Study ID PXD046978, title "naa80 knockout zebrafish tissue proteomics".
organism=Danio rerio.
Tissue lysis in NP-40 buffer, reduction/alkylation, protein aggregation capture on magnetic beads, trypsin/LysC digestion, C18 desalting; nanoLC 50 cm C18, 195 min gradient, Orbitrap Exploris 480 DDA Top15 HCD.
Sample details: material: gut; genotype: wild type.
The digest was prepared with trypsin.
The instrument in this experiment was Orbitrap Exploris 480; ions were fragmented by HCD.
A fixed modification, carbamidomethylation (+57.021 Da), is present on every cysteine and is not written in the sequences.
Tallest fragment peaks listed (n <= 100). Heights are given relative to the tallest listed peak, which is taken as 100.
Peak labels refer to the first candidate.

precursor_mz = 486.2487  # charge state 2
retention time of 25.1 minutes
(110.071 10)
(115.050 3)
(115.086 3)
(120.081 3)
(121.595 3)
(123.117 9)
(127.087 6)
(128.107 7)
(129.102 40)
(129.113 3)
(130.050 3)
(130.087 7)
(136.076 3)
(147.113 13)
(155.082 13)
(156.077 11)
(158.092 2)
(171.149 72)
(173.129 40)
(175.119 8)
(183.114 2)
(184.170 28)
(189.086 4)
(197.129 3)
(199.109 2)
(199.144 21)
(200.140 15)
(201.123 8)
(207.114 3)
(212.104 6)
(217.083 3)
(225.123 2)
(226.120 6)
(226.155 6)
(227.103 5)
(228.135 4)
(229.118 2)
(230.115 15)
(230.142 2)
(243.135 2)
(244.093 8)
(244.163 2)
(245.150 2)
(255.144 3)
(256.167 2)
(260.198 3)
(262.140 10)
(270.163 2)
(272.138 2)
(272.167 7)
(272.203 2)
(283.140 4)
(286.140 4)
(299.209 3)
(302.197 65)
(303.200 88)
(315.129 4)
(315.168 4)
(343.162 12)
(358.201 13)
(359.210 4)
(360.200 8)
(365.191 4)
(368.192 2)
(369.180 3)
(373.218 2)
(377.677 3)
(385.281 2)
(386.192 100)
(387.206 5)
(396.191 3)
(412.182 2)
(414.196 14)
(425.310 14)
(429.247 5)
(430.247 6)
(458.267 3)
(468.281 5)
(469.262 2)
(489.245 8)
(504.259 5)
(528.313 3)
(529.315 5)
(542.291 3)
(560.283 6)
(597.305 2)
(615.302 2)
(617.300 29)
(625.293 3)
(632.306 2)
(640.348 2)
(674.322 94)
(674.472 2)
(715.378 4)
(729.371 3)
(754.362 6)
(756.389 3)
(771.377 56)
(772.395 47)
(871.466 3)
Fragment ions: imm. R = 129.113; y1-NH3 = 158.092; a2 = 173.129; y1 = 175.119; b2-H2O = 183.114; b2 = 201.123; int. PGG = 212.104; y2-NH3 = 272.138; int. PGGA = 283.140; int. EAN = 315.129; y3 = 360.200; y8-NH3^2 = 377.677; y8^2 = 386.192; int. PGGAE = 412.182; y4 = 489.245; y5 = 560.283; y6 = 617.300; y7 = 674.322; y8-NH3 = 754.362; y8 = 771.377
Proposed peptide: SLPGGAEANR, probability 99%
Intensity explained: 35%
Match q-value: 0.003
Protein: Glucose-6-phosphate 1-dehydrogenase (g6pd, A0A8M2B959)
Residues: 146-155
Neutral mass: 970.483 Da
Termini: one end was not made by the enzyme